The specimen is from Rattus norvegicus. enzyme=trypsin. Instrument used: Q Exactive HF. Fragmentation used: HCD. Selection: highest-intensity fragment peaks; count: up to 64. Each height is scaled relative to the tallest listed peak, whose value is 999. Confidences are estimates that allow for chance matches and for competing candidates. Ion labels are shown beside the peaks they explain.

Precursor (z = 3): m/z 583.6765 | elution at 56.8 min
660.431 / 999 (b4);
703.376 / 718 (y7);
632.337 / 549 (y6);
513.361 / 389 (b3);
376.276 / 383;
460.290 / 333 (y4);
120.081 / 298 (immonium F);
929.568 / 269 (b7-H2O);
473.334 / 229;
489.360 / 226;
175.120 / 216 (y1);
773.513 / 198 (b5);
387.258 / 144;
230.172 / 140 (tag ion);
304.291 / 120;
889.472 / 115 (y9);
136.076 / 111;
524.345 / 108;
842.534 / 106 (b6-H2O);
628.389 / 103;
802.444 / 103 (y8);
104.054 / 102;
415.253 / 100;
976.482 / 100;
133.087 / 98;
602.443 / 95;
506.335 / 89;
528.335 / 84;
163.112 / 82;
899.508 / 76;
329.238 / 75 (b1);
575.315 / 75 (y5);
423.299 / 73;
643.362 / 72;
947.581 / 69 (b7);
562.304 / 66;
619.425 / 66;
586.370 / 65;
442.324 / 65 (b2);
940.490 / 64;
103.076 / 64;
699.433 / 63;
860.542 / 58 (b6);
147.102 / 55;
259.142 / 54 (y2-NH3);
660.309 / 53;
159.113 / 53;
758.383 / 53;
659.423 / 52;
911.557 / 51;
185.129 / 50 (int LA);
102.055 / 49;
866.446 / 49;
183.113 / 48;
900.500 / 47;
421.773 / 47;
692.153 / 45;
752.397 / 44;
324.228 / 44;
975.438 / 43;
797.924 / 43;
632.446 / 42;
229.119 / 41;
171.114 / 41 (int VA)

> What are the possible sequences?
[+229.1629]-VLAFLSSVAGDALTR (secure)

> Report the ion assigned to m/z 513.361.
m/z 513.361, ion b3, the first 3 residues (VLA), charge 1+.